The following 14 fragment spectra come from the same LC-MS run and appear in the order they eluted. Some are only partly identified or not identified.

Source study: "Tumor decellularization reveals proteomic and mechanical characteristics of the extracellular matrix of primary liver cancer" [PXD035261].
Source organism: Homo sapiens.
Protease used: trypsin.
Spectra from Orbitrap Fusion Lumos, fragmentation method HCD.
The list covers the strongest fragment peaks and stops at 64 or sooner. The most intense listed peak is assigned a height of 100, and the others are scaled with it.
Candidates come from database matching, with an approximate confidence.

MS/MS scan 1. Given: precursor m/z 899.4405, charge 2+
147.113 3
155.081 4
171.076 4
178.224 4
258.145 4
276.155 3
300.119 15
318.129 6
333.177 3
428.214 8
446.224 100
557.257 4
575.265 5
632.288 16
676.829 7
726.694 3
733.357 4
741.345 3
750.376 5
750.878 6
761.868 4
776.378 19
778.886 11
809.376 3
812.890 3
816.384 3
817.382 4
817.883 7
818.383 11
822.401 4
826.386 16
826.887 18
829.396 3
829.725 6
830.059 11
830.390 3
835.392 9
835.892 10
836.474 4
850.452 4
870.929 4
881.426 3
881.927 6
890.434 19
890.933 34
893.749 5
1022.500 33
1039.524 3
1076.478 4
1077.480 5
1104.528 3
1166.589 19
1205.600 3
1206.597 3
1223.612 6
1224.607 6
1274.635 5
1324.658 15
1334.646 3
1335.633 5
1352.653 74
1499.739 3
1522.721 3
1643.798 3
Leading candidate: no peptide assigned

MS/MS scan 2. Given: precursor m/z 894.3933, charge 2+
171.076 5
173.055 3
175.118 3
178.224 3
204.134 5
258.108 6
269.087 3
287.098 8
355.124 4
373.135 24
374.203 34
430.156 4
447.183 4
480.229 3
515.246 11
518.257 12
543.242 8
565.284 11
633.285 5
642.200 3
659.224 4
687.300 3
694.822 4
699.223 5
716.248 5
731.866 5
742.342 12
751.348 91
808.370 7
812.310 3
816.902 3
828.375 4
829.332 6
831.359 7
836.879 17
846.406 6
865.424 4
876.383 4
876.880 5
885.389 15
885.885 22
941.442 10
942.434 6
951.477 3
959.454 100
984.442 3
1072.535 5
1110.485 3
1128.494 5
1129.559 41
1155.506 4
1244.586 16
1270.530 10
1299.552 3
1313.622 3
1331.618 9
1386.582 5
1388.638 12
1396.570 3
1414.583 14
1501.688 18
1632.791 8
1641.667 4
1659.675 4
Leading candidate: DGNP[Oxidation]GSDGLP[Oxidation]GRDGSP[Oxidation]GGK
Certainty: favoured
Lower-ranked matches: none
Assigned peaks:
204.134 y2
374.203 y4
518.257 y6
633.285 y7
846.406 y9
959.454 y10
480.229 y10 2+
1072.535 y11
1129.559 y12
565.284 y12 2+
1244.586 y13
1331.618 y14
1388.638 y15
694.822 y15 2+
1501.688 y16
751.348 y16 2+
808.370 y17 2+
836.879 y18 2+
173.055 b2
287.098 b3
659.224 b7
716.248 b8
829.332 b9
1155.506 b12
1270.530 b13
1414.583 b15
1641.667 b18
941.442 y10-H2O
942.434 y10-NH3
742.342 y16-H2O 2+
269.087 b3-H2O
642.200 b7-NH3
699.223 b8-NH3
812.310 b9-NH3
1396.570 b15-H2O
1386.582 a15
885.389 prec-H2O 2+
885.885 prec-NH3 2+
171.076 int P[Oxidation]G
258.108 int P[Oxidation]GS
373.135 int P[Oxidation]GSD
430.156 int P[Oxidation]GSDG
543.242 int P[Oxidation]GSDGL

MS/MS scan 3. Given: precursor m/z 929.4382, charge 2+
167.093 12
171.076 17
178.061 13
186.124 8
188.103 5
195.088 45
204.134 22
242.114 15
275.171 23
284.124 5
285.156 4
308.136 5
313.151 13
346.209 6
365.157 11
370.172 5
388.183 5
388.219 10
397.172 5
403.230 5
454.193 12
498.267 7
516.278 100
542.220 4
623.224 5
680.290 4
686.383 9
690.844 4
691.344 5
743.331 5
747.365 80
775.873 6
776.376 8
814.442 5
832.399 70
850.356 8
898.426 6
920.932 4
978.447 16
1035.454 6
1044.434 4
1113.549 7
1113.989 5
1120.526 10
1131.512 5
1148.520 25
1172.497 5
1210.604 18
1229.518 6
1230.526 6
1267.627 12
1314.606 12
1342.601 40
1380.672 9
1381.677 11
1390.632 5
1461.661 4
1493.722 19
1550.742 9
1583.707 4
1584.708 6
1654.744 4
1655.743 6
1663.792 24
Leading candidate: GHP[Oxidation]GP[Oxidation]P[Oxidation]GPP[Oxidation]GEQGLP[Oxidation]GAAGK
Certainty: favoured
Lower-ranked matches: none
Assigned peaks:
204.134 y2
275.171 y3
346.209 y4
403.230 y5
516.278 y6
686.383 y8
814.442 y9
1113.549 y12
1210.604 y13
1267.627 y14
1380.672 y15
690.844 y15 2+
1493.722 y16
747.365 y16 2+
1550.742 y17
775.873 y17 2+
1663.792 y18
832.399 y18 2+
195.088 b2
308.136 b3
365.157 b4
1044.434 b11
1172.497 b12
1229.518 b13
1342.601 b14
1583.707 b17
1654.744 b18
186.124 y2-H2O
167.093 a2
1314.606 a14
920.932 prec-NH3 2+
171.076 int P[Oxidation]G
242.114 int P[Oxidation]GA
284.124 int P[Oxidation]GP[Oxidation]
313.151 int P[Oxidation]GAA
370.172 int P[Oxidation]GAAG
397.172 int P[Oxidation]GP[Oxidation]P[Oxidation]
454.193 int P[Oxidation]GP[Oxidation]P[Oxidation]G
691.344 y15 2+ 13C
776.376 y17 2+ 13C
1230.526 b13 13C
1381.677 y15 13C
1584.708 b17 13C
1655.743 b18 13C

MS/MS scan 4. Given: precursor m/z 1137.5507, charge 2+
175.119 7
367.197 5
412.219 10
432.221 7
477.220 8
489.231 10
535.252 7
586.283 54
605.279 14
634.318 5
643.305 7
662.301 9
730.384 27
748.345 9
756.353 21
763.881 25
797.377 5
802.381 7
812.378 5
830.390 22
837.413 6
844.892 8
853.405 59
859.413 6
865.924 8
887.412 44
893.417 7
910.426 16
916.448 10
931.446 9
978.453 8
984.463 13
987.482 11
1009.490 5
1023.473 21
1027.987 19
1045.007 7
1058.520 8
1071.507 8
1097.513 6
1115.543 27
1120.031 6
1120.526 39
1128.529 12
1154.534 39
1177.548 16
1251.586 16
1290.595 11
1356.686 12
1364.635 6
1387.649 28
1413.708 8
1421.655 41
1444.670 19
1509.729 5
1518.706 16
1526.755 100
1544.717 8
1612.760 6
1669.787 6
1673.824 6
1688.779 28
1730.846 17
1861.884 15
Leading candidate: GQAGVMGFP[Oxidation]GP[Oxidation]KGAAGEP[Oxidation]GKAGER
Certainty: favoured
Lower-ranked matches: none
Assigned peaks:
175.119 y1
432.221 y4
730.384 y7
916.448 y9
987.482 y10
1058.520 y11
1115.543 y12
1356.686 y14
1413.708 y15
1526.755 y16
763.881 y16 2+
1673.824 y17
837.413 y17 2+
1730.846 y18
865.924 y18 2+
1861.884 y19
931.446 y19 2+
1009.490 y21 2+
1045.007 y22 2+
748.345 b8
1544.717 b17
1509.729 y16-NH3
412.219 int P[Oxidation]GP[Oxidation]K

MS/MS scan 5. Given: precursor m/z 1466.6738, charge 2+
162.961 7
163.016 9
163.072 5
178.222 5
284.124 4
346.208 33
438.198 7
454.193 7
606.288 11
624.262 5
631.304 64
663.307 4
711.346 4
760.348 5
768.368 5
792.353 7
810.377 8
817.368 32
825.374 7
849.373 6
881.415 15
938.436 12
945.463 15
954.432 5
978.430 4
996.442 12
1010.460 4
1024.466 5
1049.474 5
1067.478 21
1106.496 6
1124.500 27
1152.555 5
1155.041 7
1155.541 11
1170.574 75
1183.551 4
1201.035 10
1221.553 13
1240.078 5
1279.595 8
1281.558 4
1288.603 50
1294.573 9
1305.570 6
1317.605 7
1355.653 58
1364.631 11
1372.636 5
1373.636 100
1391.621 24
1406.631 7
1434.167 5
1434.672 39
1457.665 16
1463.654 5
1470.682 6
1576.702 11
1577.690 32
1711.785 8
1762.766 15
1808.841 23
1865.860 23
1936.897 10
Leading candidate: GEP[Oxidation]GPP[Oxidation]GPAGFAGPP[Oxidation]GADGQPGAKGEP[Oxidation]GDAGAK
Certainty: favoured
Lower-ranked matches: none
Assigned peaks:
346.208 y4
631.304 y7
760.348 y8
817.368 y9
945.463 y10
1170.574 y13
1355.653 y15
1470.682 y16
1711.785 y19
1808.841 y20
1865.860 y21
1936.897 y22
1155.041 y26 2+
1183.551 y27 2+
1240.078 y28 2+
1288.603 y29 2+
1373.636 y31 2+
454.193 b5
624.262 b7
792.353 b9
849.373 b10
996.442 b11
1067.478 b12
1124.500 b13
1221.553 b14
1391.621 b16
1577.690 b18
1762.766 b20
1152.555 y13-H2O
1279.595 y29-H2O 2+
1364.631 y31-H2O 2+
978.430 b11-H2O
1049.474 b12-H2O
1457.665 prec-H2O 2+
438.198 int P[Oxidation]GPP[Oxidation]G
1155.541 y26 2+ 13C

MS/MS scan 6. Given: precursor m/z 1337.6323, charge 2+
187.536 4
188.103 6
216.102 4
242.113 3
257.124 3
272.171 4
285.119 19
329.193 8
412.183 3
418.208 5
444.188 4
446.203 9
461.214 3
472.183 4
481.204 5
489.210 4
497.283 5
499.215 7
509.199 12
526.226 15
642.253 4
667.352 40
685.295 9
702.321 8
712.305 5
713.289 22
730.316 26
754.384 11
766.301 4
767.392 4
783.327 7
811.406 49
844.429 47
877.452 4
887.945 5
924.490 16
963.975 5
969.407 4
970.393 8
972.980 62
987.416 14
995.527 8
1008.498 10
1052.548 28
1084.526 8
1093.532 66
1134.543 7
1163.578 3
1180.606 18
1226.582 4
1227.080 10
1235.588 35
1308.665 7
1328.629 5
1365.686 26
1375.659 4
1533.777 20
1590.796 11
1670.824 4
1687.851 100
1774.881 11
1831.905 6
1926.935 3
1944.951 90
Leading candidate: GFP[Oxidation]GNP[Oxidation]GAP[Oxidation]GSPGPAGQQGAIGSP[Oxidation]GPAGPR
Certainty: favoured
Lower-ranked matches: none
Assigned peaks:
272.171 y2
329.193 y3
497.283 y5
667.352 y7
754.384 y8
811.406 y9
924.490 y10
995.527 y11
1052.548 y12
1180.606 y13
1308.665 y14
1365.686 y15
1533.777 y17
767.392 y17 2+
1590.796 y18
1687.851 y19
844.429 y19 2+
1774.881 y20
887.945 y20 2+
1831.905 y21
1944.951 y22
972.980 y22 2+
1008.498 y23 2+
1093.532 y25 2+
1235.588 y28 2+
489.210 b5
730.316 b8
987.416 b11
1163.578 y13-NH3
1670.824 y19-NH3
1926.935 y22-H2O
963.975 y22-H2O 2+
1084.526 y25-H2O 2+
1226.582 y28-H2O 2+
1227.080 y28-NH3 2+
472.183 b5-NH3
642.253 b7-NH3
712.305 b8-H2O
713.289 b8-NH3
969.407 b11-H2O
970.393 b11-NH3
461.214 a5
702.321 a8
1328.629 prec-H2O 2+
242.113 int P[Oxidation]GA
257.124 int QQ
285.119 int P[Oxidation]GN
412.183 int P[Oxidation]GAP[Oxidation]G
499.215 int P[Oxidation]GAP[Oxidation]GS
526.226 int P[Oxidation]GNP[Oxidation]GA

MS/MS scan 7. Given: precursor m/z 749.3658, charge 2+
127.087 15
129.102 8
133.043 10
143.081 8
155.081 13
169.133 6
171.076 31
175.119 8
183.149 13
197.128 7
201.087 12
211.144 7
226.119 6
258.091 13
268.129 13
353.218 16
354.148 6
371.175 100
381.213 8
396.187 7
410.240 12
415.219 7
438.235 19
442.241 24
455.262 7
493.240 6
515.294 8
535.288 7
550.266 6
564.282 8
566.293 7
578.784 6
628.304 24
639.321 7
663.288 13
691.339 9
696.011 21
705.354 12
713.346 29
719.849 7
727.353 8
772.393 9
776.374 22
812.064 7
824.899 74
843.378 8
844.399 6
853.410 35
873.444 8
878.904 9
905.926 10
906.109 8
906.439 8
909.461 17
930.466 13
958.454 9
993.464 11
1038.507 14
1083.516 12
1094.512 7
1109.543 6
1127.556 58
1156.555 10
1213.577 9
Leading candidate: C[Carbamidomethyl]PLPGTAKEEPVEA
Certainty: uncertain
Lower-ranked matches: none
Assigned peaks:
415.219 y4
1127.556 y11
564.282 y11 2+
258.091 b2
371.175 b3
1083.516 b10
201.087 y2-H2O
1109.543 y11-H2O
133.043 a1
455.262 int PGTAK

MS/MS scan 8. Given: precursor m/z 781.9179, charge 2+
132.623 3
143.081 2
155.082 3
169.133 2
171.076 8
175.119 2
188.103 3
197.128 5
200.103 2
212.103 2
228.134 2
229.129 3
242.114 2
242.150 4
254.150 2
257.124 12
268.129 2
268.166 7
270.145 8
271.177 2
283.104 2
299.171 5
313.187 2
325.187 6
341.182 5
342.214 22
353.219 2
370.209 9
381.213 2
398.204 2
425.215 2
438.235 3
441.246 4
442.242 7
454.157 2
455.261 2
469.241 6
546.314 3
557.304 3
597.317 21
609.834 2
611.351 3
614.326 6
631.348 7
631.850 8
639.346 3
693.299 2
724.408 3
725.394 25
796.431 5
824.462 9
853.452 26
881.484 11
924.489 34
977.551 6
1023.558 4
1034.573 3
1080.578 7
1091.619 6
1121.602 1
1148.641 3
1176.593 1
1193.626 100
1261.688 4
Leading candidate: GAAGLP[Oxidation]GVAGAP[Oxidation]GLP[Oxidation]GPR
Certainty: favoured
Lower-ranked matches: GAAGLP[Oxidation]GVAGAP[Oxidation]GLPGP[Oxidation]R [outside chance]
Too few site-determining ions to place the modification firmly.
Assigned peaks (top candidate):
175.119 y1
442.242 y4
725.394 y7
796.431 y8
853.452 y9
924.489 y10
1023.558 y11
1080.578 y12
1193.626 y13
597.317 y13 2+
200.103 b3
257.124 b4
370.209 b5
639.346 b8
1121.602 b14
425.215 y4-NH3
1176.593 y13-NH3
229.129 a4
342.214 a5
611.351 a8
143.081 int AA
155.082 int GP
171.076 int P[Oxidation]G
228.134 int GVA
242.114 int GAP[Oxidation]
242.150 int AGL
268.129 int P[Oxidation]GP
270.145 int P[Oxidation]GV
299.171 int VAGA
313.187 int AAGL
341.182 int GLP[Oxidation]G
381.213 int LP[Oxidation]GP
398.204 int P[Oxidation]GVAG
469.241 int P[Oxidation]GVAGA

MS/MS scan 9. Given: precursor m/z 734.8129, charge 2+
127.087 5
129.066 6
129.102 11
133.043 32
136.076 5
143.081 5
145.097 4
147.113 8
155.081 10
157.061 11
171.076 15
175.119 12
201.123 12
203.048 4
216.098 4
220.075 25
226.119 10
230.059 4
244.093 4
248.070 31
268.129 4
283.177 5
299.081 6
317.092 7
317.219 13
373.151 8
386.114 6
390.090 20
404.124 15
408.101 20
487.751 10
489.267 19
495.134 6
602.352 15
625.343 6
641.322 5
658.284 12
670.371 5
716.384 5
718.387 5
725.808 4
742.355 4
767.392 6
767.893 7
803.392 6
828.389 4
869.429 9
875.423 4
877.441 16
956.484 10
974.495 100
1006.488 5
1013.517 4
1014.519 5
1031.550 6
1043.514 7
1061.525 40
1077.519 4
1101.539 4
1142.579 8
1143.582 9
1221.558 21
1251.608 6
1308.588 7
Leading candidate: C[Carbamidomethyl]SC[Carbamidomethyl]SPGW[Dioxidation]IGDGIK
Certainty: probable
Lower-ranked matches: none
Assigned peaks:
147.113 y1
317.219 y3
489.267 y5
602.352 y6
877.441 y8
974.495 y9
487.751 y9 2+
1061.525 y10
1221.558 y11
1308.588 y12
248.070 b2
408.101 b3
495.134 b4
129.102 y1-H2O
803.392 y7-NH3
956.484 y9-H2O
1043.514 y10-H2O
230.059 b2-H2O
390.090 b3-H2O
133.043 a1
220.075 a2
725.808 prec-H2O 2+
127.087 int PG-CO
155.081 int PG
373.151 int PGW[Dioxidation]
658.284 int PGW[Dioxidation]IGD

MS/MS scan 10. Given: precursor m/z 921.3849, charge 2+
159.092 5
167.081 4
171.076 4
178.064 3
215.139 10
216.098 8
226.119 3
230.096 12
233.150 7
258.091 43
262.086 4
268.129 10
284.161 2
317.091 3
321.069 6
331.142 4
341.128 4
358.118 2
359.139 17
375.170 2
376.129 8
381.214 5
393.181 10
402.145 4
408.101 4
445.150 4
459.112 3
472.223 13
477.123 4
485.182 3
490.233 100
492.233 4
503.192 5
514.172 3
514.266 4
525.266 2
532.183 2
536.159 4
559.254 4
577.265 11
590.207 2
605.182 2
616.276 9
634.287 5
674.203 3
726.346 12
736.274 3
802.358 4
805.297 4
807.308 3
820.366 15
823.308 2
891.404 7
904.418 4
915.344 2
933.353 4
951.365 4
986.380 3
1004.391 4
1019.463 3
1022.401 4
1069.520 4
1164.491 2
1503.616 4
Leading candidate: SQC[Carbamidomethyl]C[Carbamidomethyl]SSLGAAWGSPC[Carbamidomethyl]TL
Certainty: secure
Lower-ranked matches: none
Assigned peaks:
233.150 y2
393.181 y3
490.233 y4
577.265 y5
634.287 y6
820.366 y7
891.404 y8
1019.463 y10
216.098 b2
376.129 b3
536.159 b4
823.308 b7
951.365 b9
1022.401 b10
215.139 y2-H2O
375.170 y3-H2O
472.223 y4-H2O
559.254 y5-H2O
616.276 y6-H2O
802.358 y7-H2O
358.118 b3-H2O
605.182 b5-H2O
805.297 b7-H2O
933.353 b9-H2O
1004.391 b10-H2O
230.096 int PC[Carbamidomethyl]-CO
258.091 int PC[Carbamidomethyl]
262.086 int C[Carbamidomethyl]T
321.069 int C[Carbamidomethyl]C[Carbamidomethyl]
331.142 int WGS
341.128 int PC[Carbamidomethyl]T-H2O
359.139 int PC[Carbamidomethyl]T
402.145 int GSPC[Carbamidomethyl]
408.101 int C[Carbamidomethyl]C[Carbamidomethyl]S
159.092 immonium W

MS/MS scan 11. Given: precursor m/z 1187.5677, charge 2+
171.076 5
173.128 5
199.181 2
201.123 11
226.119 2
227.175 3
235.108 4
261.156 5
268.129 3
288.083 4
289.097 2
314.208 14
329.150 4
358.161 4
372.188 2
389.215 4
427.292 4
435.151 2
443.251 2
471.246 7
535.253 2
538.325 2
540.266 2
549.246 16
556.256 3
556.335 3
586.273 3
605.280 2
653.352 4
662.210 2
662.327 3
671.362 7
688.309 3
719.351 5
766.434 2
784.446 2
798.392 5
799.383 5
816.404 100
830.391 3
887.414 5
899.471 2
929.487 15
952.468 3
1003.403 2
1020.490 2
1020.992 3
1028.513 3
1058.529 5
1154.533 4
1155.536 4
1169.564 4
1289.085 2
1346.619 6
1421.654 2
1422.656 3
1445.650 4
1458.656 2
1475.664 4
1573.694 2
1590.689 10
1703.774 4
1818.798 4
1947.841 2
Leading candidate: TVILEDIDEC[Carbamidomethyl]QELPGLC[Carbamidomethyl]QGGK
Certainty: secure
Lower-ranked matches: none
Assigned peaks:
261.156 y3
389.215 y4
549.246 y5
662.327 y6
719.351 y7
816.404 y8
929.487 y9
1058.529 y10
1346.619 y12
1475.664 y13
1590.689 y14
1703.774 y15
1818.798 y16
1947.841 y17
201.123 b2
314.208 b3
427.292 b4
556.335 b5
671.362 b6
784.446 b7
899.471 b8
1028.513 b9
1445.650 b12
372.188 y4-NH3
799.383 y8-NH3
1169.564 y11-NH3
538.325 b5-H2O
653.352 b6-H2O
766.434 b7-H2O
173.128 a2
199.181 int IL-CO
227.175 int IL
289.097 int C[Carbamidomethyl]Q
358.161 int LED
471.246 int ILED
556.256 int PGLC[Carbamidomethyl]Q

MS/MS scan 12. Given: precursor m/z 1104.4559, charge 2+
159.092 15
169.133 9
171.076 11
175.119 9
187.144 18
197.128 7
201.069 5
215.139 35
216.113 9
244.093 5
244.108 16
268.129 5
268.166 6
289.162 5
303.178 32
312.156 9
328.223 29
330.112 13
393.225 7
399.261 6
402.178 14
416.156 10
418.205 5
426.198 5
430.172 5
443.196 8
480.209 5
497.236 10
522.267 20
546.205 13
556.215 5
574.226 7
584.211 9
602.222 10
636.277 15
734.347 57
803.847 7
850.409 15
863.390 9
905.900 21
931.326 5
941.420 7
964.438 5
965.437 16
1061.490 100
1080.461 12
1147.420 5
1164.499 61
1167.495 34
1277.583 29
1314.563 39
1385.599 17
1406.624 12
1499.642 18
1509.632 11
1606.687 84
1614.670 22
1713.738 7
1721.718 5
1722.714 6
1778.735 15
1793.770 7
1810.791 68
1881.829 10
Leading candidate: GEGWGDPCELCPTEPDEAFR
Certainty: secure
Lower-ranked matches: none
Assigned peaks:
175.119 y1
393.225 y3
522.267 y4
734.347 y6
863.390 y7
964.438 y8
1061.490 y9
1164.499 y10
1277.583 y11
1406.624 y12
1509.632 y13
1606.687 y14
803.847 y14 2+
1721.718 y15
1778.735 y16
244.093 b3
430.172 b4
602.222 b6
931.326 b9
1147.420 b11
584.211 b6-H2O
402.178 a4
574.226 a6
201.069 int PC
216.113 int GW-CO
244.108 int GW
330.112 int PCE
416.156 int GWGD
443.196 int PCEL
546.205 int PCELC
159.092 immonium W
1722.714 y15 13C

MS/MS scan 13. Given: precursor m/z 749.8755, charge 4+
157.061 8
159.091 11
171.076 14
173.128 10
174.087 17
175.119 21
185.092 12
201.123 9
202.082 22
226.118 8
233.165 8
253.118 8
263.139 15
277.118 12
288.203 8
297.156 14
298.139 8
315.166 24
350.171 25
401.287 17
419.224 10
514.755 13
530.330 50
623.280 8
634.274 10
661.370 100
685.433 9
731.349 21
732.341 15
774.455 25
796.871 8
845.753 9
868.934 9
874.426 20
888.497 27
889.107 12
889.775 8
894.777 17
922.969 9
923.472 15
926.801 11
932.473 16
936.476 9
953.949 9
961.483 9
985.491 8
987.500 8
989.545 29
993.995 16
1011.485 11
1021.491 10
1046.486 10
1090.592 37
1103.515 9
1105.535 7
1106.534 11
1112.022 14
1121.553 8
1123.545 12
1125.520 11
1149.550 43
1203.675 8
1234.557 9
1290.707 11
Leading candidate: NSLFEYQKN[Deamidated]NKDSHSLTTNIMEILR
Certainty: probable
Lower-ranked matches: NSLFEYQKNN[Deamidated]KDSHSLTTNIMEILR [outside chance]
Too few site-determining ions to place the modification firmly.
Assigned peaks (top candidate):
175.119 y1
288.203 y2
401.287 y3
530.330 y4
661.370 y5
774.455 y6
888.497 y7
989.545 y8
1090.592 y9
1203.675 y10
1290.707 y11
936.476 y16 2+
993.995 y17 2+
845.753 y21 3+
894.777 y22 3+
932.473 y23 3+
961.483 y24 3+
202.082 b2
315.166 b3
1125.520 b9
953.949 b16 2+
1112.022 b19 2+
985.491 y17-NH3 2+
297.156 b3-H2O
298.139 b3-NH3
1046.486 b18-NH3 2+
1103.515 b19-NH3 2+
174.087 a2
173.128 int SL-CO
201.123 int SL
277.118 int FE

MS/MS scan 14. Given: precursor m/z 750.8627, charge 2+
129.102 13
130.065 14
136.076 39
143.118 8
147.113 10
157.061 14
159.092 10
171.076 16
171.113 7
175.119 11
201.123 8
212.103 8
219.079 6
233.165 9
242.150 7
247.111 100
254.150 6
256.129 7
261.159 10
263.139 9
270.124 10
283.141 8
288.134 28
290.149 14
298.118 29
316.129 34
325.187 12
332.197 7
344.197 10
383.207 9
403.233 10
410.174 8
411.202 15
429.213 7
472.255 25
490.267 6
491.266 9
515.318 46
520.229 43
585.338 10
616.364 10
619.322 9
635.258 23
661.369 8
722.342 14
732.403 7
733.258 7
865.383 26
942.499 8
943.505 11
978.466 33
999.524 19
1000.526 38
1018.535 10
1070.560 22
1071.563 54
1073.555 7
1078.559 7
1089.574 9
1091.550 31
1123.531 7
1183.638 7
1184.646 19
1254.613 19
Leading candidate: VHSSFSGYLLYPM
Certainty: favoured
Lower-ranked matches: none
Assigned peaks:
247.111 y2
410.174 y3
411.202 b4
865.383 b8
978.466 b9
1091.550 b10
1254.613 b11
136.076 immonium Y